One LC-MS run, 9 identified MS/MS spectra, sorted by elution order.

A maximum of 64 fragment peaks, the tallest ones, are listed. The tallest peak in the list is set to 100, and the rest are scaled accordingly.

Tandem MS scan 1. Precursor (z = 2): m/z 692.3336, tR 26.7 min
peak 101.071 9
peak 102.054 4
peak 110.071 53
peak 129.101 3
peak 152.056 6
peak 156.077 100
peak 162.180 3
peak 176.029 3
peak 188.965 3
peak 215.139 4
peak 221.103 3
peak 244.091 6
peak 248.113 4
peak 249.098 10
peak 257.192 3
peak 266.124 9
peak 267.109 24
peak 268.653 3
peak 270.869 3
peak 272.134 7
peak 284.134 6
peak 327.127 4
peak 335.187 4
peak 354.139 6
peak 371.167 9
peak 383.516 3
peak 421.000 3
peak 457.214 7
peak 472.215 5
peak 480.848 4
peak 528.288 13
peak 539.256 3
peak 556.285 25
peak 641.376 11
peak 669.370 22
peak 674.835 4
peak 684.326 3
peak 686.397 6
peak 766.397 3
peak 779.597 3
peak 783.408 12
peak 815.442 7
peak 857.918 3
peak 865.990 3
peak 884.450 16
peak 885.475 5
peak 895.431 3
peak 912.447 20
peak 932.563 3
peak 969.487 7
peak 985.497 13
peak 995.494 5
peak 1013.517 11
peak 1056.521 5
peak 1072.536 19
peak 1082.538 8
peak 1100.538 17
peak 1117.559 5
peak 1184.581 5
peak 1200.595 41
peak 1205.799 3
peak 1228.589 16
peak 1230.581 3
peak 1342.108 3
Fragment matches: 156.077 = y1, 284.134 = y2, 371.167 = y3, 472.215 = y4, 272.134 = b2, 457.214 = b4, 556.285 = b5, 669.370 = b6, 335.187 = b6++, 783.408 = b7, 912.447 = b8, 1100.538 = b10, 1228.589 = b11, 266.124 = y2-H2O, 267.109 = y2-NH3, 354.139 = y3-NH3, 539.256 = b5-NH3, 895.431 = b8-NH3, 995.494 = b9-H2O, 528.288 = a5, 641.376 = a6, 1072.536 = a10, 1200.595 = a11, 244.091 = NE internal, 101.071 = immonium Q, 102.054 = immonium E, 110.071 = immonium H
Rank 1: RDGQVINETSQH [almost certain, 99%]
Modified residues: none | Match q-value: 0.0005

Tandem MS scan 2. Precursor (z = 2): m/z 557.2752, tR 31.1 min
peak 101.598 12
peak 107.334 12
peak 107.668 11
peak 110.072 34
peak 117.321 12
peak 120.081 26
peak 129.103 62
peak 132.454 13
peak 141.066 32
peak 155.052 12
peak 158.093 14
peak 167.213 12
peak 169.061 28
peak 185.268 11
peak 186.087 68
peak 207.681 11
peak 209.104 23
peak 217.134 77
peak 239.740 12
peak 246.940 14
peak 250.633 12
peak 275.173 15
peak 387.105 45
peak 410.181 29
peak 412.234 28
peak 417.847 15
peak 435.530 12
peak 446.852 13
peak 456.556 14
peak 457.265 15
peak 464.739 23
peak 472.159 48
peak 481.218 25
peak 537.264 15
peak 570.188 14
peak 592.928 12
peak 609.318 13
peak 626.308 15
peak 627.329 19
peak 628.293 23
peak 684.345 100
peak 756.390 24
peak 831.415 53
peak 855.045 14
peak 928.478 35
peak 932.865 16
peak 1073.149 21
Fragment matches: 275.173 = y3, 412.234 = y4, 627.329 = y7, 684.345 = y8, 831.415 = y9, 928.478 = y10, 464.739 = y10++, 186.087 = b2, 609.318 = y7-H2O, 169.061 = b2-NH3, 158.093 = a2, 110.072 = immonium H, 120.081 = immonium F
Rank 1: ANPFGGASHAKG [almost certain, 99%]
Modified residues: none | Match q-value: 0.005

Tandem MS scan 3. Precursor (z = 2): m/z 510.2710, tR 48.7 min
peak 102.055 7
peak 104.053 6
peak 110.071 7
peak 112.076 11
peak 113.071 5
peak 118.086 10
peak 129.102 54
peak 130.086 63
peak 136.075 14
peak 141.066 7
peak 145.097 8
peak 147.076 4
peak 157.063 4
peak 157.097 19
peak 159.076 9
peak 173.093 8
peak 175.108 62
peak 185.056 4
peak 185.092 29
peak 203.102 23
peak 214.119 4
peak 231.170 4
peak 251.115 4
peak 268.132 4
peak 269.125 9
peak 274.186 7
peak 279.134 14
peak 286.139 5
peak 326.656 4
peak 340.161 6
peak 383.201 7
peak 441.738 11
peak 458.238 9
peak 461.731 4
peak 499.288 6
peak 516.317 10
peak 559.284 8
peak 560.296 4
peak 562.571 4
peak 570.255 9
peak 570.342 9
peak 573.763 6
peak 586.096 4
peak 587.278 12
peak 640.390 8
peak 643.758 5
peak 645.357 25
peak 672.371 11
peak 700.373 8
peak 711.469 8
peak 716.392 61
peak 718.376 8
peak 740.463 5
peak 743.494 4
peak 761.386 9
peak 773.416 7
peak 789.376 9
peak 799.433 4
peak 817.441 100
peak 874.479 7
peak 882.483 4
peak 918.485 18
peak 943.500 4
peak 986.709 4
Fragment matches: 118.086 = y1, 231.170 = y2, 516.317 = y4, 645.357 = y5, 716.392 = y6, 817.441 = y7, 918.485 = y8, 203.102 = b2, 789.376 = b7, 499.288 = y4-NH3, 799.433 = y7-H2O, 185.092 = b2-H2O, 286.139 = b3-H2O, 175.108 = a2, 145.097 = TA-CO internal, 173.093 = TA internal, 458.238 = TAER internal, 102.055 = immonium E
Rank 1: TTTAEREIV [almost certain, 99%]
Modified residues: none | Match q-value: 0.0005

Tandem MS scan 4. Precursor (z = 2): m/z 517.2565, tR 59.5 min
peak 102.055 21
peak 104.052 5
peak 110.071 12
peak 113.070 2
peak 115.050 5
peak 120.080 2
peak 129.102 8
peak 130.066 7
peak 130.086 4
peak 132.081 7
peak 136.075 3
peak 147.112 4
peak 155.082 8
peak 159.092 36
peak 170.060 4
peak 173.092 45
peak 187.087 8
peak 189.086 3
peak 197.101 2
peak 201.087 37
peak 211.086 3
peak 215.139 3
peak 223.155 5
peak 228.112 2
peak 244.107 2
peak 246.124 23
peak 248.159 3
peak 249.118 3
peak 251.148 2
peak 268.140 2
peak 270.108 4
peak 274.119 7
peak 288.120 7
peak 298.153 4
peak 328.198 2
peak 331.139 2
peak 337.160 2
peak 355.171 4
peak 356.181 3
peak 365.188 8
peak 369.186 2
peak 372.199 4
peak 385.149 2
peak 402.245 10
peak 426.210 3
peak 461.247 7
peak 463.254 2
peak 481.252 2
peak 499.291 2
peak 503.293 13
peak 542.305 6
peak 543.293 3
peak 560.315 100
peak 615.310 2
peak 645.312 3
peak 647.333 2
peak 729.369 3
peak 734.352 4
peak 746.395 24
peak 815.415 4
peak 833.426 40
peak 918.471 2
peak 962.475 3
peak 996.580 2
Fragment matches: 402.245 = y4, 503.293 = y5, 560.315 = y6, 746.395 = y7, 833.426 = y8, 962.475 = y9, 201.087 = b2, 288.120 = b3, 328.198 = y3-NH3, 542.305 = y6-H2O, 543.293 = y6-NH3, 729.369 = y7-NH3, 365.188 = y7-NH3++, 815.415 = y8-H2O, 270.108 = b3-H2O, 173.092 = a2, 244.107 = WG internal, 246.124 = SW-CO internal, 274.119 = SW internal, 331.139 = SWG internal, 372.199 = GTGR internal, 102.055 = immonium E, 159.092 = immonium W
Rank 1: AESWGTGRAV [almost certain, 99%]
Modified residues: none | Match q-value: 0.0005

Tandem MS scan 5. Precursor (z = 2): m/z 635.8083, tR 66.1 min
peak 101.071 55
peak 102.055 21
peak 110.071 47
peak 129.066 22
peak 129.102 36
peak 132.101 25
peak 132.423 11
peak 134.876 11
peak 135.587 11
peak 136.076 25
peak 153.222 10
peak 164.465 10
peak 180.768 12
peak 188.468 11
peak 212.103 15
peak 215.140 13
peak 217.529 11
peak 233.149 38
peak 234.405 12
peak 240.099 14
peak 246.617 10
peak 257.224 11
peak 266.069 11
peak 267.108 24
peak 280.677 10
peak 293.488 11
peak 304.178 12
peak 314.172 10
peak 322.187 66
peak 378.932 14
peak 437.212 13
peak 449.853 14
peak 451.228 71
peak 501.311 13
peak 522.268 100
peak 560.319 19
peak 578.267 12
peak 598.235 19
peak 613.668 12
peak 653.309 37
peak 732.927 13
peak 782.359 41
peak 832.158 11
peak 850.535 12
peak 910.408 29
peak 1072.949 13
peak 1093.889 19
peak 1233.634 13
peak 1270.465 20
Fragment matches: 132.101 = y1, 233.149 = y2, 322.187 = b3, 451.228 = b4, 522.268 = b5, 653.309 = b6, 782.359 = b7, 910.408 = b8, 215.140 = y2-H2O, 304.178 = b3-H2O, 267.108 = HE internal, 101.071 = immonium Q, 102.055 = immonium E, 110.071 = immonium H
Rank 1: AIHEAMEQQTI [almost certain, 99%]
Modified residues: none | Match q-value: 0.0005

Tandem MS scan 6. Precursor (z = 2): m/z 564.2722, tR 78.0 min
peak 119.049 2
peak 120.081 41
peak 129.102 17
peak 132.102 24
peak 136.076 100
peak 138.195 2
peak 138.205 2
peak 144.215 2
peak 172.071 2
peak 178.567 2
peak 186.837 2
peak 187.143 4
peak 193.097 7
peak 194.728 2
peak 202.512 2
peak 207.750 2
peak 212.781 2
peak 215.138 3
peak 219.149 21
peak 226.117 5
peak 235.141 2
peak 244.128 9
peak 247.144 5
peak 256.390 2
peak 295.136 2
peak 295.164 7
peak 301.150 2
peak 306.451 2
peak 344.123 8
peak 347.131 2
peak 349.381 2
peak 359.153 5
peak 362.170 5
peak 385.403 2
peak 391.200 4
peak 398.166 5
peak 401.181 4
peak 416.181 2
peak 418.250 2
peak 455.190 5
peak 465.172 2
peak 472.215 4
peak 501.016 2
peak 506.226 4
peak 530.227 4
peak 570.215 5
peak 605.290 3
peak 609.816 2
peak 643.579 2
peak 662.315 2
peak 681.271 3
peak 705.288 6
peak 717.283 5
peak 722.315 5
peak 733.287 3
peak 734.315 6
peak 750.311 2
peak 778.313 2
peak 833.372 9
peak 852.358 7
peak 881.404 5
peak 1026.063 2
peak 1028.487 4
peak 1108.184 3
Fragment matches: 132.102 = y1, 295.164 = y2, 881.404 = y8, 1028.487 = y9, 247.144 = b2, 362.170 = b3, 605.290 = b5, 662.315 = b6, 833.372 = b8, 506.226 = y5-NH3, 219.149 = a2, 172.071 = GN internal, 244.128 = DK internal, 301.150 = KDG internal, 359.153 = DKD internal, 120.081 = immonium F, 136.076 = immonium Y
Rank 1: VFDKDGNGYI [almost certain, 99%]
Modified residues: none | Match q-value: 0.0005

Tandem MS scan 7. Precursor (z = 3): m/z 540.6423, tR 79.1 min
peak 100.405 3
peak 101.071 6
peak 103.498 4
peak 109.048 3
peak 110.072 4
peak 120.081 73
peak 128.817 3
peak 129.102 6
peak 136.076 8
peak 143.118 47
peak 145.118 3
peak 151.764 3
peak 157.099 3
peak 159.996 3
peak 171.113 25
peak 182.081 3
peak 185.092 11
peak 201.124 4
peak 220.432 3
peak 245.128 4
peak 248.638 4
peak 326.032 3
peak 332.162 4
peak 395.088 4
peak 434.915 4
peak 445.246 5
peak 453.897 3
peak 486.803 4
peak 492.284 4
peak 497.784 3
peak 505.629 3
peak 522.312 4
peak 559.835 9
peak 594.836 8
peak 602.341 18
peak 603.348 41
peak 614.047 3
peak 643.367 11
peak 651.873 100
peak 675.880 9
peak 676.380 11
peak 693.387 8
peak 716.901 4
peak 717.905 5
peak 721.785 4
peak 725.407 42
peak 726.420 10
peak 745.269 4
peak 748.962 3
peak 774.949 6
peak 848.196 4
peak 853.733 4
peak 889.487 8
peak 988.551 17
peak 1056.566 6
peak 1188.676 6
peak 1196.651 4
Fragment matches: 693.387 = y6, 559.835 = y10++, 603.348 = y11++, 651.873 = y12++, 434.915 = y12+++, 725.407 = y13++, 774.949 = y14++, 171.113 = b2, 157.099 = y2-H2O, 889.487 = y8-NH3, 445.246 = y8-NH3++, 988.551 = y9-NH3, 1188.676 = y11-NH3, 594.836 = y11-NH3++, 643.367 = y12-NH3++, 716.901 = y13-NH3++, 143.118 = a2, 185.092 = PS internal, 201.124 = SI internal, 245.128 = FP internal, 332.162 = FPS internal, 101.071 = immonium Q, 110.072 = immonium H, 120.081 = immonium F
Rank 1: AVFPSIVGRPRHQGV [highly likely, 90%]
Modified residues: none | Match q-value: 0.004

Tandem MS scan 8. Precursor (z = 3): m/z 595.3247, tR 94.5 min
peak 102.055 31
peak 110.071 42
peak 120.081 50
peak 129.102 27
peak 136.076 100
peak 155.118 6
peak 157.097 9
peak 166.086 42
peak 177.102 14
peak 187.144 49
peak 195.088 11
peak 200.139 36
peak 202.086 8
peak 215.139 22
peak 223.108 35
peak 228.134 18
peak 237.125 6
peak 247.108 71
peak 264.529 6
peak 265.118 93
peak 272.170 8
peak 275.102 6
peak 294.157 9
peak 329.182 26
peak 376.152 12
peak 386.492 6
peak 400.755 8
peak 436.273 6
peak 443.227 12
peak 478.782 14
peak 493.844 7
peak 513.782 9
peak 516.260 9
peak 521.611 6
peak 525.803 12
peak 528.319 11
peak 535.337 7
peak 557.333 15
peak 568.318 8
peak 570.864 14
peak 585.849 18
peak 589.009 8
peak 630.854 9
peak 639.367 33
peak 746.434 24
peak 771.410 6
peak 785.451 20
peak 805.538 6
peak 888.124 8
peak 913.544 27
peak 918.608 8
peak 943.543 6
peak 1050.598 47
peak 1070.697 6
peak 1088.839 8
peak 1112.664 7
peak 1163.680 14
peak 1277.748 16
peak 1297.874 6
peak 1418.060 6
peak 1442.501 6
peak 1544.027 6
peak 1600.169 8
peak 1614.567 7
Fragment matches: 166.086 = y1, 223.108 = y2, 516.260 = y5, 785.451 = y7, 913.544 = y8, 1050.598 = y9, 525.803 = y9++, 1163.680 = y10, 1277.748 = y11, 639.367 = y11++, 746.434 = y13++, 630.854 = y11-NH3++, 275.102 = b2-H2O, 376.152 = b3-H2O, 102.055 = a1, 265.118 = a2, 129.102 = GV-CO internal, 157.097 = GV internal, 187.144 = TI-CO internal, 195.088 = HG internal, 200.139 = IN-CO internal, 215.139 = TI internal, 228.134 = IN internal, 294.157 = HGV internal, 329.182 = TIN internal, 110.071 = immonium H, 120.081 = immonium F, 136.076 = immonium Y
Rank 1: EYTINIHKRIHGVGF [almost certain, 99%]
Modified residues: none | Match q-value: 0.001

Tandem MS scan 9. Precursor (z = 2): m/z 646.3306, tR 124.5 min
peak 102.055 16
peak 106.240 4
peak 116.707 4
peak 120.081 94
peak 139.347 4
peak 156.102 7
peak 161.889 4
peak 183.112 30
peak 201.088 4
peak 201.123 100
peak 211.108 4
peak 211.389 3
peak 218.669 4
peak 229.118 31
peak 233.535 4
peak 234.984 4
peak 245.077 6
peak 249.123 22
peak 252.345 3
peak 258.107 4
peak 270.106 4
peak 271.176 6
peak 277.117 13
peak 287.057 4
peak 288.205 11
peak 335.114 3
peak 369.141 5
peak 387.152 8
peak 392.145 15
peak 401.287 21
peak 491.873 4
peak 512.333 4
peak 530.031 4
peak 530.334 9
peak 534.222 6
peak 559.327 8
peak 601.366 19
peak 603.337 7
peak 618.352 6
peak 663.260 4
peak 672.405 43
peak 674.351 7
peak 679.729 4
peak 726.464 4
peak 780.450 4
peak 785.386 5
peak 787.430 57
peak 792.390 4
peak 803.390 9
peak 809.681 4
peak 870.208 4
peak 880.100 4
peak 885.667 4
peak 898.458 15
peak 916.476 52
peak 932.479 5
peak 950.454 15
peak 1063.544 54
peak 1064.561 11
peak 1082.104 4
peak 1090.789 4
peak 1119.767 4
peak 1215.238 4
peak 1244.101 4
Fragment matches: 288.205 = y2, 401.287 = y3, 530.334 = y4, 601.366 = y5, 672.405 = y6, 787.430 = y7, 916.476 = y8, 1063.544 = y9, 229.118 = b2, 271.176 = y2-NH3, 898.458 = y8-H2O, 211.108 = b2-H2O, 102.055 = a1, 201.123 = a2, 201.088 = AE internal, 245.077 = ED internal, 249.123 = FE-CO internal, 258.107 = DAA internal, 277.117 = FE internal, 387.152 = EDAA internal, 392.145 = FED internal, 120.081 = immonium F
Rank 1: EVFEDAAEIRL [almost certain, 99%]
Modified residues: none | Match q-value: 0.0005

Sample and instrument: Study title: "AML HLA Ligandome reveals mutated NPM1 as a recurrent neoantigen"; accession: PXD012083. Source species: Homo sapiens. The sample: material: peripheral blood mononuclear cells; clinical group: acute myeloid leukemia; extract: HLA-bound peptides (immunoprecipitation). Keep in mind that nobody digested this sample with a protease before measuring it. Ions fragmented via HCD.